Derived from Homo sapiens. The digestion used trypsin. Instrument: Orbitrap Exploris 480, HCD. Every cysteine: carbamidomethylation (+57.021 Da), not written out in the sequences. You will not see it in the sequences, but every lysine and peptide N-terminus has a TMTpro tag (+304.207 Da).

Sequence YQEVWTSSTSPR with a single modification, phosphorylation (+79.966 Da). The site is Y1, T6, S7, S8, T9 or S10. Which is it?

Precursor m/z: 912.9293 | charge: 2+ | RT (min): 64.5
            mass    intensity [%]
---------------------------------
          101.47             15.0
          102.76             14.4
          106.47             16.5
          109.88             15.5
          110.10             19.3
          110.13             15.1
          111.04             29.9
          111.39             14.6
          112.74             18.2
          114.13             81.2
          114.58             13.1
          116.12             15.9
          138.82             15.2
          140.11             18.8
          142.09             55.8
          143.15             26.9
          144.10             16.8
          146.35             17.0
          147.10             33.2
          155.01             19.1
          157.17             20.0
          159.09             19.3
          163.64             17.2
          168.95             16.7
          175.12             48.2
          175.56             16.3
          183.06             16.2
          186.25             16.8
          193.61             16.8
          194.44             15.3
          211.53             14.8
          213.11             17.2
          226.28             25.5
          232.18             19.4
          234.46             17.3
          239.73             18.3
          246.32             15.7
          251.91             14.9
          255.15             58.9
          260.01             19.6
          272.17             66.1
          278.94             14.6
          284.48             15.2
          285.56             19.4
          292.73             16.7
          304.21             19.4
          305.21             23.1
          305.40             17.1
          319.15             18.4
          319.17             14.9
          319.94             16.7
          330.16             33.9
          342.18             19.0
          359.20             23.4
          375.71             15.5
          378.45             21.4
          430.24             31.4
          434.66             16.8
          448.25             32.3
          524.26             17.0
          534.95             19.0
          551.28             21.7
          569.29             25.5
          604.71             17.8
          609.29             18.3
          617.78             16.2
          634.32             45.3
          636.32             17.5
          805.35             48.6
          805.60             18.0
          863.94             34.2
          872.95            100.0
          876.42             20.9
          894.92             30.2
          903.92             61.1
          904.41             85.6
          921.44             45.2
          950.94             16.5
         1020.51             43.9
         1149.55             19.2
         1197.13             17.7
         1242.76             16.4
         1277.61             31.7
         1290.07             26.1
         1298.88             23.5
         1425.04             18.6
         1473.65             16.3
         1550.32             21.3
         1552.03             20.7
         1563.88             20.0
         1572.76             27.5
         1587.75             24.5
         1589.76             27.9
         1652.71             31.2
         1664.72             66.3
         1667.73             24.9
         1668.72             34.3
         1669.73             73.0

The site is Y1: Y(+79.97)QEVWTSSTSPR. b3 at 805.35, y8 at 921.44 and y9 at 1020.51 can be matched with the modification on Y1, but not with it on T6. Putting the modification on Y1 matches y6 at 634.32, b3 at 805.35 and y8 at 921.44; putting it on S7 does not. Putting the modification on Y1 matches y6 at 634.32, b3 at 805.35 and y8 at 921.44; putting it on S8 does not.

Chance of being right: 99%
Annotated peaks:
159.09: imm W
175.12: y1
255.15: y2-NH3
272.17: y2
305.21: tag ion
342.18: y3-NH3
359.20: y3
634.32: y6
805.35: b3
863.94: precursor-H3PO4^2
876.42: a4
903.92: precursor-H2O^2
904.41: b4
921.44: y8
1020.51: y9
1149.55: y10
1277.61: y11